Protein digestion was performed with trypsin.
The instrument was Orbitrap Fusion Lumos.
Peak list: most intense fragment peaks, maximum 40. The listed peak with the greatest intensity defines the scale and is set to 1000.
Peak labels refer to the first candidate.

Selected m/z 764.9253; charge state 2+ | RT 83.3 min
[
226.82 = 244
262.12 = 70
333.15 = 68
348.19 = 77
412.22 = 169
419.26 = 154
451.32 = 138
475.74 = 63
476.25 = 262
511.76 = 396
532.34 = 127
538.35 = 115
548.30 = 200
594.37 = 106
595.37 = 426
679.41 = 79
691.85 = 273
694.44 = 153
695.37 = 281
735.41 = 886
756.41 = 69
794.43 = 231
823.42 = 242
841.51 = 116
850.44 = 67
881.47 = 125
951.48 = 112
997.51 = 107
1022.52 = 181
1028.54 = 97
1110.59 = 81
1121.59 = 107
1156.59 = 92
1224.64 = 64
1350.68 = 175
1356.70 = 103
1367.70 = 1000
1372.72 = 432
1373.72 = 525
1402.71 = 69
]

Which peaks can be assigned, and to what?
735.41: y6
850.44: y7 +D
997.51: y8 +F
1110.59: y9 +L
419.26: b1 +[+304.2071]-N
532.34: b2 +L
679.41: b3 +F
794.43: b4 +D
881.47: b5 +S
1028.54: b6 +F
1156.59: b7 +Q
756.41: parent-NH3^2+

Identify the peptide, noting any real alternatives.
{"[+304.2071]-NLFDSFQVVR": "99%"}

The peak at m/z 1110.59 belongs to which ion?
The ion at m/z 1110.59 is y9, corresponding to the last 9 residues (LFDSFQVVR), charge 1+.